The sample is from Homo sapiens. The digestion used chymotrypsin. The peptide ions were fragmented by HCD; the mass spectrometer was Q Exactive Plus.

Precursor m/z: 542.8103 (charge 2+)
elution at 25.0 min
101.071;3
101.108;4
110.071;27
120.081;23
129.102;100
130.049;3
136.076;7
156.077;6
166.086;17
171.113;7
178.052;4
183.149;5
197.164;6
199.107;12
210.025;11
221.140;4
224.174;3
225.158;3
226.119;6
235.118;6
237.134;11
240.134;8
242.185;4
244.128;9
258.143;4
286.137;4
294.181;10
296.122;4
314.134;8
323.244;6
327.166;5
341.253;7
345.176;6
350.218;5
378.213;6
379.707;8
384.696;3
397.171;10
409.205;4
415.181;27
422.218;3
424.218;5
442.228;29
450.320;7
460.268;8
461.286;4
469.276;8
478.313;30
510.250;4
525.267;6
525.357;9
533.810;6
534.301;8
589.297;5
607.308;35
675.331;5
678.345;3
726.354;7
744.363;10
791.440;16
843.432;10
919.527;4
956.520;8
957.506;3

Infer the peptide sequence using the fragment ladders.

With a charge of 2+, the precursor at m/z 542.8103 amounts to 1083.606 Da as a neutral molecule.

y series, reading in from the C-terminus, initial value water plus a proton (19.018):
y1 166.086: +147.068 = F
y2 294.181: +128.095 = K
y3 409.205: +115.024 = D
y4 510.250: +101.045 = T
y5 607.308: +97.058 = P
y6 744.363: +137.055 = H
y7 843.432: +99.069 = V
y8 956.520: +113.088 = L/I
Final y -> MH+: 128.09 = K

For the b series, read from the N-terminus and start from a proton (1.007):
b2 242.185: +241.178 = a gap consistent with K + L/I
b3 341.253: +99.068 = V
b4 478.313: +137.060 = H
b 791.440: +313.127 = an unread stretch
b 919.527: +128.087 = K
Interval from the last b ion to the full peptide (MH+ less H2O): 147.08 = F

The peptide that matches is KLVHPTDKF, with a calculated mass of 1083.608 Da. These steps cannot tell L from I.

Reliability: 0.99
Fragment assignments: a1 = 101.108 | H immonium = 110.071 | F immonium = 120.081 | y1 = 166.086 | internal-PT-28 = 171.113 | internal-PT = 199.107 | b2-18 = 224.174 | b2-17 = 225.158 | internal-HP = 235.118 | internal-VH = 237.134 | b2 = 242.185 | internal-DK = 244.128 | y2 = 294.181 | internal-PTD-18 = 296.122 | internal-PTD = 314.134 | b3-18 = 323.244 | internal-TDK-18 = 327.166 | b3 = 341.253 | internal-TDK = 345.176 | internal-LVH = 350.218 | y3 = 409.205 | y7^2 = 422.218 | internal-PTDK = 442.228 | a4 = 450.320 | b8^2 = 460.268 | b4-17 = 461.286 | b4 = 478.313 | y4 = 510.250 | prec-18^2 = 533.810 | prec-17^2 = 534.301 | y5-18 = 589.297 | y5 = 607.308 | y6-18 = 726.354 | y6 = 744.363 | b7 = 791.440 | y7 = 843.432 | b8 = 919.527 | y8 = 956.520